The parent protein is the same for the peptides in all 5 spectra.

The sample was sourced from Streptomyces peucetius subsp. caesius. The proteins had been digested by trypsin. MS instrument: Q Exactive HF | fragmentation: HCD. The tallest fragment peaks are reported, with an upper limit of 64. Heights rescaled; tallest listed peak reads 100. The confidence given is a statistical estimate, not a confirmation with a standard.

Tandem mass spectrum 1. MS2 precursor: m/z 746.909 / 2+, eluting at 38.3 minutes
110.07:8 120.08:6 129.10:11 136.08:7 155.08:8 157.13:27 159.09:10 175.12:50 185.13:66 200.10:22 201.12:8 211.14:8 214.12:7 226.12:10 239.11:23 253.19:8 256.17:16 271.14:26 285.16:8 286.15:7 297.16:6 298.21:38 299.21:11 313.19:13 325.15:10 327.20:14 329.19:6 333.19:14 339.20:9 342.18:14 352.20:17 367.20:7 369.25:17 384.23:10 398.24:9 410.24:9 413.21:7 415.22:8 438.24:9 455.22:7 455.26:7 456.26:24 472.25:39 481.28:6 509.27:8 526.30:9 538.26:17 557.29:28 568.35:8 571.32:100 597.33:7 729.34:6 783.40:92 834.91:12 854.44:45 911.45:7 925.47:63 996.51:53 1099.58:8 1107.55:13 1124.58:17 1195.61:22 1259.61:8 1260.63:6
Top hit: ALIAQAAAPDVPAER
ID confidence: confident
Competing matches: -
What each peak is:
157.13	a2
175.12	y1
185.13	b2
200.10	int. AQ
214.12	int. AAA
271.14	int. AQA
286.15	y2-H2O
298.21	b3
313.19	int. IAQ
342.18	int. AQAA
369.25	b4
384.23	int. IAQA
455.22	y4-NH3
472.25	y4
568.35	b6
571.32	y5
783.40	y7
854.44	y8
925.47	y9
996.51	y10
1107.55	y11-NH3
1124.58	y11
1195.61	y12

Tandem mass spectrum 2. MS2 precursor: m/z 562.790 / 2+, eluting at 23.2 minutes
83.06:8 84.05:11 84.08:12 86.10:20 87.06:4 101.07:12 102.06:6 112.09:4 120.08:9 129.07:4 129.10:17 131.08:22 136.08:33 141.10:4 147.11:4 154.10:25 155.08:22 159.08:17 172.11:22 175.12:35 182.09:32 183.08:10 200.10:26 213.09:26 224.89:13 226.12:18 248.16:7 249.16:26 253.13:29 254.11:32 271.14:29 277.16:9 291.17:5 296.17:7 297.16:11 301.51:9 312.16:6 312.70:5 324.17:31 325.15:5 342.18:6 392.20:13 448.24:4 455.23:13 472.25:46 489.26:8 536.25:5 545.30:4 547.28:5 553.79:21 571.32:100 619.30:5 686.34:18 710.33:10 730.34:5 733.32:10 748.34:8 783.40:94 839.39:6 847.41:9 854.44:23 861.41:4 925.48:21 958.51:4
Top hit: QAAAPDVPAER
ID confidence: confident
Competing matches: -
What each peak is:
84.05	immonium E-H2O
101.07	a1
102.06	immonium E
112.09	immonium R-NH3
172.11	a2
175.12	y1
182.09	b2-H2O
183.08	b2-NH3
200.10	b2
213.09	int. PD
253.13	b3-H2O
254.11	b3-NH3
271.14	b3
277.16	y5-H2O++
312.16	int. PDV
324.17	b4-H2O
325.15	b4-NH3
342.18	b4
392.20	y7++
455.23	y4-NH3
472.25	y4
536.25	b6-H2O
553.79	prec-H2O++
571.32	y5
686.34	y6
783.40	y7
854.44	y8
925.48	y9

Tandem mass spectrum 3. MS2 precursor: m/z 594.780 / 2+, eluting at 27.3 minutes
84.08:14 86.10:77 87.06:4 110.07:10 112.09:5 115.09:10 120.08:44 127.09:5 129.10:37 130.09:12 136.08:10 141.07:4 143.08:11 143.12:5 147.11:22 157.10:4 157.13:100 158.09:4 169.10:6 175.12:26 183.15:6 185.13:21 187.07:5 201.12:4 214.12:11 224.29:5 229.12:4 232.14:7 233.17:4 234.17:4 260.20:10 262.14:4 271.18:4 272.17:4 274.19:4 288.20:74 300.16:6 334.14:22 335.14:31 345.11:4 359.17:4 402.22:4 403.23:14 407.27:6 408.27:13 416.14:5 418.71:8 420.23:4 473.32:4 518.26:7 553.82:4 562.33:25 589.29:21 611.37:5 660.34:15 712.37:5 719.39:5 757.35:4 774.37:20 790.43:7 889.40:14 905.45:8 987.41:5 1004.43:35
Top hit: AIN(deam)DNAADDIR
ID confidence: confident
Competing matches: -
What each peak is:
86.10	immonium L/I
87.06	immonium N
112.09	immonium R-NH3
115.09	int. AA-CO
143.08	int. AA
157.13	a2
158.09	y1-NH3
175.12	y1
185.13	b2
187.07	int. AD
201.12	int. IN(deam)-CO
229.12	int. IN(deam)
271.18	y2-NH3
288.20	y2
300.16	b3
345.11	int. N(deam)DN
403.23	y3
416.14	int. N(deam)DNA
518.26	y4
589.29	y5
660.34	y6
757.35	y7-NH3
774.37	y7
889.40	y8
987.41	y9-NH3
1004.43	y9

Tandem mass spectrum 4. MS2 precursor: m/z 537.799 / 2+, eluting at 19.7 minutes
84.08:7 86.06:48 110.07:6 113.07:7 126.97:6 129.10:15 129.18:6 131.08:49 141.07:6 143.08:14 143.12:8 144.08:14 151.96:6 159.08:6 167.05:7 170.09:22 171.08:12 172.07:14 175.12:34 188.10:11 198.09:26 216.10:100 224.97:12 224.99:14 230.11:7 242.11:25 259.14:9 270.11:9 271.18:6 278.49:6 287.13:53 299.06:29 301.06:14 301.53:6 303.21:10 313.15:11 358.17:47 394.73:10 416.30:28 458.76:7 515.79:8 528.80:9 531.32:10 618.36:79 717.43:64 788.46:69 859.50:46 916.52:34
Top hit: (cam)-TGAAVSDIKR
ID confidence: probable
Competing matches: -
What each peak is:
84.08	immonium K-NH3
131.08	a1
143.08	int. AA
159.08	b1
175.12	y1
188.10	a2
198.09	b2-H2O
216.10	b2
259.14	a3
287.13	b3
303.21	y2
358.17	b4
394.73	y7++
416.30	y3
458.76	y9++
528.80	prec-H2O++
531.32	y4
618.36	y5
717.43	y6
788.46	y7
859.50	y8
916.52	y9

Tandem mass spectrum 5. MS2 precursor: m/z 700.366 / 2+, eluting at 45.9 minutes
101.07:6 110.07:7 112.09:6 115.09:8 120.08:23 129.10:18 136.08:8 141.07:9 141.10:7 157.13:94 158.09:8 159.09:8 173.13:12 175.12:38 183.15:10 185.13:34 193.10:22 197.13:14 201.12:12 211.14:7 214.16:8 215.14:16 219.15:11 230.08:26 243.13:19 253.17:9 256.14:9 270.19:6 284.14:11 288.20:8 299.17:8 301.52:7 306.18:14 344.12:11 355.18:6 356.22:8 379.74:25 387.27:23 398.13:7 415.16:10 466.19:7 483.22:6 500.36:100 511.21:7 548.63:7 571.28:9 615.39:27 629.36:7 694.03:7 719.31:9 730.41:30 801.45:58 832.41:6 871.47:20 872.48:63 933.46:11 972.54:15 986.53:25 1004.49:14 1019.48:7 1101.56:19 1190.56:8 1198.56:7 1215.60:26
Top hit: AINDNAADDIRVL
ID confidence: confident
Competing matches: -
What each peak is:
112.09	immonium R-NH3
157.13	a2
185.13	b2
230.08	int. ND
270.19	int. IR
299.17	b3
344.12	int. NDN
387.27	y3
415.16	int. NDNA
500.36	y4
511.21	b5-NH3
615.39	y5
730.41	y6
801.45	y7
872.48	y8
986.53	y9
1101.56	y10
1198.56	y11-NH3
1215.60	y11

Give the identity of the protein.
Malate dehydrogenase (mdh, A0ABY6IAB7).

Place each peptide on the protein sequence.
AINDNAADDIR (116-126), AINDNAADDIRVL (116-128), ALIAQAAAPDVPAER (138-152), QAAAPDVPAER (142-152), TGAAVSDIKR (172-181).

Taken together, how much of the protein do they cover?
38 of 329 residues covered (12%).